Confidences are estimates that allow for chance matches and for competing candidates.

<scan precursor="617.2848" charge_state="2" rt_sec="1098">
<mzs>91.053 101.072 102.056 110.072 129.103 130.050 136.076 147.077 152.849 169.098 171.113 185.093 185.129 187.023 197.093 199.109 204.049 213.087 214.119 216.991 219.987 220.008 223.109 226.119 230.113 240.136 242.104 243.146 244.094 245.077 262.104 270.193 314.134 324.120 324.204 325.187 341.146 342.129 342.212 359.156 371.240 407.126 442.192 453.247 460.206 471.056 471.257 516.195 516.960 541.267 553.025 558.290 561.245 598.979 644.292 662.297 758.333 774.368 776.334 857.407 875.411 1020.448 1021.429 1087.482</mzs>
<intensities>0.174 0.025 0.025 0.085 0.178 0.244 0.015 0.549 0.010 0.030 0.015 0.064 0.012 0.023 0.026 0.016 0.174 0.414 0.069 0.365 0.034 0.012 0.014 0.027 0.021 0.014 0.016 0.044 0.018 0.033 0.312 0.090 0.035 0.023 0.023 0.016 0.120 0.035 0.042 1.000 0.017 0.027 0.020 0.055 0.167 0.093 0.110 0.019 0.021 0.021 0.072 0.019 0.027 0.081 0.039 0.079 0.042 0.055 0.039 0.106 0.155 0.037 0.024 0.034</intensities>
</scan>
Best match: VNKESSETPDQ
How sure: very strong, 99%
Modified residues: none; Molecular formula: C49H80N14O23; Calculated mass: 1232.5521 Da; Intensity explained: 67%; Bond coverage: 8 of 10; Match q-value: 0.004; Source protein: CD44 antigen (CD44, P16070); Residues: 713-723; Protein's organism: Homo sapiens; Neutral mass: 1232.555 Da; Residues whose order the peaks leave open: V1-N2, S6-E7
Marked peaks:
* 101.07 = Imm-Q
* 102.06 = Imm-E
* 130.05 = y1-NH3
* 147.08 = y1
* 171.11 = int. TP-CO
* 185.09 = int. PD-CO
* 197.09 = b2-NH3
* 199.11 = int. TP
* 213.09 = int. PD
* 214.12 = b2
* 243.15 = int. NK
* 244.09 = y2-H2O
* 245.08 = y2-NH3
* 262.10 = y2
* 314.13 = int. TPD
* 324.20 = b3-H2O
* 325.19 = b3-NH3
* 341.15 = y3-H2O
* 342.13 = y3-NH3
* 342.21 = b3
* 359.16 = y3
* 442.19 = y4-H2O
* 453.25 = b4-H2O
* 460.21 = y4
* 471.26 = b4
* 541.27 = b5-NH3
* 558.29 = b5
* 774.37 = b7
* 857.41 = b8-H2O
* 875.41 = b8
* 1020.45 = y9
* 1087.48 = b10

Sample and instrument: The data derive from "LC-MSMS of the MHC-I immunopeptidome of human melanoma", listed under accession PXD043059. Source species: Homo sapiens. Conditions of this sample: extract: MHC class I immunoprecipitated peptides. Sample preparation did not include digestion with a protease. MS used: orbitrap.